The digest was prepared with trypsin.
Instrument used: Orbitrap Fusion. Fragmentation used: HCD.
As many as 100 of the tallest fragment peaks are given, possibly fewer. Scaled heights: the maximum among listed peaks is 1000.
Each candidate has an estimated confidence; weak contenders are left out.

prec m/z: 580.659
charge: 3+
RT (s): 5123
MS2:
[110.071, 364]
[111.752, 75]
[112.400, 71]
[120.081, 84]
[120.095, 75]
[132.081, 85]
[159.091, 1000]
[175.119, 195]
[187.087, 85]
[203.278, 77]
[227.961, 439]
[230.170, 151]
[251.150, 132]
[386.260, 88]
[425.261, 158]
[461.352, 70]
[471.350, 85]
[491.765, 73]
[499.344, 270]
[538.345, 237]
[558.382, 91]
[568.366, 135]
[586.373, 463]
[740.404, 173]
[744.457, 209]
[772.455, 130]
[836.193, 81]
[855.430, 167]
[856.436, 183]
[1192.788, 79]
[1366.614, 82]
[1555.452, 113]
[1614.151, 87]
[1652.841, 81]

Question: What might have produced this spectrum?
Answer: [+229.1629]-VGLSWLDSDLHLR
Certainty: high, 99%

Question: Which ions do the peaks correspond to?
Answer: y1+ (175.119), y3+ (425.261), y4+ (538.345), y6+ (740.404), y7+ (855.430), b2+ (386.260), b3+ (499.344), b4+ (586.373), b5+ (772.455), b4-H2O+ (568.366), a3+ (471.350), a4+ (558.382), a5+ (744.457), LH internal (251.150), imm H (110.071), imm W (159.091), intact tag (230.170), y7+ M+1 (856.436)

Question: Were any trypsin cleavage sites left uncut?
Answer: None present.

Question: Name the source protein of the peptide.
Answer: Uncharacterized protein, isoform C (Dmel\CG30122, E1JGL8), residues 300 to 312; the same sequence is also encoded elsewhere (other genes: 3).

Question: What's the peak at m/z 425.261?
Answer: The peak at m/z 425.261 belongs to y3+, i.e. the last 3 residues (HLR), charge 1+.

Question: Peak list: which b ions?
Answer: b2, b3, b4 and b5.